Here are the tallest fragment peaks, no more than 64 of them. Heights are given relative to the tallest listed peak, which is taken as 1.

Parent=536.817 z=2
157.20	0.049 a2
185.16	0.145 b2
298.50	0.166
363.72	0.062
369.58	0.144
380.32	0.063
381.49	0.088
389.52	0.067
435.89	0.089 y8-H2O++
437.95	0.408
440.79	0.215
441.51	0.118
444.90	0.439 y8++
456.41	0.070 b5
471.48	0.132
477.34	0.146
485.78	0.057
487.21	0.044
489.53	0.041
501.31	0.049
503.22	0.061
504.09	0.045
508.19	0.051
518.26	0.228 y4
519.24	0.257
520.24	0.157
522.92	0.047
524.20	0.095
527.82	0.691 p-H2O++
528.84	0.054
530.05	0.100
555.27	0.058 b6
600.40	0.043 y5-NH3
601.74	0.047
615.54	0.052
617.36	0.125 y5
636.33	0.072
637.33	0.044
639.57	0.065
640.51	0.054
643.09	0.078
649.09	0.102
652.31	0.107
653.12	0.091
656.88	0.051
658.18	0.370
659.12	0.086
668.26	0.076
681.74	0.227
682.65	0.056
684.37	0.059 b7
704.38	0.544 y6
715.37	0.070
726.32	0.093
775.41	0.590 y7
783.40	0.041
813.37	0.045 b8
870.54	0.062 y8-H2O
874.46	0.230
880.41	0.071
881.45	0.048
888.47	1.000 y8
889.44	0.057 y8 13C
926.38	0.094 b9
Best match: AILASVEEIK (99%)
Molecular formula: C48H85N11O16; Calculated mass: 1071.6176 Da; Intensity explained: 48%; Bond coverage: 8 of 9; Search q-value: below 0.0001; Protein match: Chaperonin GroEL (A0A7S5LJV6); Position in protein: 123-132; Taxon: Bemisia tabaci; Precursor neutral mass: 1071.619 Da

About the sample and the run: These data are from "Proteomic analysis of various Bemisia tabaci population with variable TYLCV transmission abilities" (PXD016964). The origin of the sample is Bemisia tabaci. Whole-body proteomes of nine laboratory-reared whitefly populations from two cryptic species (MEAM1 and MED) differing in their ability to transmit Tomato yellow leaf curl virus were compared. The aim was to find insect and bacterial symbiont proteins associated with efficient virus transmission, with three biological and three technical replicates per population. The enzyme used for digestion was trypsin. Spectra from LTQ Orbitrap Velos. Fragment tolerance: 0.5 m/z.